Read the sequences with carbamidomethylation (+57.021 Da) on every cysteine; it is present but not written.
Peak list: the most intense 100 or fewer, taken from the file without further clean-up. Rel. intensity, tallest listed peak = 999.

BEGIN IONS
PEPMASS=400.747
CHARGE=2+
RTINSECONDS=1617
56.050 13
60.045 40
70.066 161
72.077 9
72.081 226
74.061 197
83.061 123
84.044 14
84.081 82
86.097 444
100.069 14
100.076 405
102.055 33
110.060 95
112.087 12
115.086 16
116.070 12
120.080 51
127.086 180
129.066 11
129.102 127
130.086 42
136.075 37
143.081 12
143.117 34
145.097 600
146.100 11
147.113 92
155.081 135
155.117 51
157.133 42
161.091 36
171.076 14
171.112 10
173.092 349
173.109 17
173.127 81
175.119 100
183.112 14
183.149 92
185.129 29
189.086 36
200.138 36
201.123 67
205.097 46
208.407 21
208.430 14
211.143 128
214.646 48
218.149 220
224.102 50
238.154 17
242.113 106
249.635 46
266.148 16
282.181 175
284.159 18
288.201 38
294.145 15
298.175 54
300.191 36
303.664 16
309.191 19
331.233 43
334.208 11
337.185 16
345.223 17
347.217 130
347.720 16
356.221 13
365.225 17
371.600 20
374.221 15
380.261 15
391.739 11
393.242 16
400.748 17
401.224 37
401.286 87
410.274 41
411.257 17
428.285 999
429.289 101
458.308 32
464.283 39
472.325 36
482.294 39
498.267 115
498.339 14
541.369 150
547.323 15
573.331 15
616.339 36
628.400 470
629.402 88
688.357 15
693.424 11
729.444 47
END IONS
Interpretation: ATSLPLAK
Match confidence: 99%
Runners-up: n/a
Elemental formula: C36H65N9O11
Calculated monoisotopic mass: 799.4804 Da
Bond coverage: 7 of 7
Precursor neutral mass: 799.479 Da
Residues the ladder does not order: none
Annotated peaks: 60.045 -> immonium S, 70.066 -> immonium P, 74.061 -> immonium T, 84.081 -> immonium K-NH3, 86.097 -> immonium L/I, 129.102 -> y1-H2O, 130.086 -> y1-NH3, 145.097 -> a2, 146.100 -> a2 isotope, 147.113 -> y1, 155.081 -> b2-H2O, 157.133 -> int. LA-CO, 161.091 -> int. TS-CO, 171.076 -> int. TS-H2O, 173.092 -> b2, 183.149 -> int. LP-CO, 185.129 -> int. LA, 189.086 -> int. TS, 200.138 -> y2-H2O, 201.123 -> y2-NH3, 211.143 -> int. LP, 214.646 -> y4^2, 218.149 -> y2, 242.113 -> b3-H2O, 282.181 -> int. PLA, 298.175 -> int. SLP, 331.233 -> y3, 356.221 -> y7-H2O^2, 365.225 -> y7^2, 391.739 -> parent-H2O^2, 400.748 -> parent^2, 410.274 -> y4-H2O, 411.257 -> y4-NH3, 428.285 -> y4, 429.289 -> y4 isotope, 541.369 -> y5, 628.400 -> y6, 629.402 -> y6 isotope, 729.444 -> y7

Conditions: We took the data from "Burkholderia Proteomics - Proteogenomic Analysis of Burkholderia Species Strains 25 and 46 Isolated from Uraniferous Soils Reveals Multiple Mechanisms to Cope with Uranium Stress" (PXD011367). In terms of species, the sample is from Burkholderia sp. H5.7(2011). Recorded for this sample: strain: SRS-46; genome: SAMN08567954; material: cells; treatment: untreated (no uranium); dose: 0 µM uranium; time: 1 day; medium: 4 M medium with 0.04% yeast extract. Protease for the digest: trypsin. Spectrometer: Q Exactive.